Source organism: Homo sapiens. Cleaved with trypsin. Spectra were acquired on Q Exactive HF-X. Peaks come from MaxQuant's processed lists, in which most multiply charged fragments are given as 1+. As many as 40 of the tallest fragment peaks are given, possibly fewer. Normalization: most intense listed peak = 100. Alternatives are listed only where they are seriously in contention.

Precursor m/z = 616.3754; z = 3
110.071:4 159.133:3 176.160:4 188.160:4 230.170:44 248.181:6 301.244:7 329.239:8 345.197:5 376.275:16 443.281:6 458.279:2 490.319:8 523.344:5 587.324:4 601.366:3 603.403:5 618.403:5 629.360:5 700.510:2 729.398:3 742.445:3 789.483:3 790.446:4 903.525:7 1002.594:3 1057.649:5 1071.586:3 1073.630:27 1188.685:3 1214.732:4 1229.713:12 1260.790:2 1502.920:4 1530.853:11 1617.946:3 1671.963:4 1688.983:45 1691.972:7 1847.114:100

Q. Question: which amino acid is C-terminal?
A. It is lysine (K).

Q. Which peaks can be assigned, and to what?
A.
ion	m/z
cleaved tag	230.170
b1	345.197
y1	376.275
b2	458.279
b3	587.324
y3	618.403
y5	790.446
b7	1229.713
y7	1260.790
y9	1502.920
precursor	1847.114

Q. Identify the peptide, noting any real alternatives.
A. [+229.1629]-DLELK[+229.1629]GDIEK[+229.1629] [99%]